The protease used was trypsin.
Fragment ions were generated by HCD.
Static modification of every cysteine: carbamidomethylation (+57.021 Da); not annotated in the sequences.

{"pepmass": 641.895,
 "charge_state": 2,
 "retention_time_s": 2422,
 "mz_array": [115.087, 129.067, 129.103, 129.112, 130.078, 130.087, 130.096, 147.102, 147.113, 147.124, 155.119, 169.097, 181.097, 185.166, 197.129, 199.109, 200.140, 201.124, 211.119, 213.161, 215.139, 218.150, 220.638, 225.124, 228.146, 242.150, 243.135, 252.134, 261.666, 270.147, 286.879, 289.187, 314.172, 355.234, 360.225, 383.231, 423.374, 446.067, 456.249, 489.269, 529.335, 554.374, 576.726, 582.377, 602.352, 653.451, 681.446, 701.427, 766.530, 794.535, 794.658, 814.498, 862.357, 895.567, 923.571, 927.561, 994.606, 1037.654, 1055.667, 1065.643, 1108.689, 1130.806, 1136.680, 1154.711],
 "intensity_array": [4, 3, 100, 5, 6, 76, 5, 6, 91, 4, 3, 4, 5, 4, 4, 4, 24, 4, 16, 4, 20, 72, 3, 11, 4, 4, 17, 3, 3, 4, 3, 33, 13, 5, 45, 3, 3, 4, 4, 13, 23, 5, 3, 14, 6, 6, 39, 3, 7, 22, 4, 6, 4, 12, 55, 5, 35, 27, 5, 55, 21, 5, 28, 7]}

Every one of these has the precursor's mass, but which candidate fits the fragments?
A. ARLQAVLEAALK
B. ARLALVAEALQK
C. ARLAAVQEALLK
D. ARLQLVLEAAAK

D
b and y ions matched: 4 for A, 3 for B, 5 for C and 16 for D.

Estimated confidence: confident, 99%
Peak assignments:
129.103	y(1)-H2O
147.113	y(1)
130.087	y(1)-NH3
218.150	y(2)
923.571	b(8)
1065.643	b(10)
360.225	y(4)
681.446	b(6)
994.606	b(9)
289.187	y(3)
1136.680	b(11)
1037.654	a(10)
200.140	y(2)-H2O
794.535	b(7)
1108.689	a(11)
215.139	LE-CO internal
243.135	LE internal
211.119	b(2)-NH3
582.377	b(5)
314.172	LEA internal
489.269	y(5)
225.124	LE-H2O internal
766.530	a(7)
653.451	a(6)
602.352	y(6)
814.498	y(8)
355.234	LQL internal
554.374	a(5)
185.166	LV-CO internal
228.146	b(2)
201.124	y(2)-NH3
213.161	LV internal
242.150	LQ internal
701.427	y(7)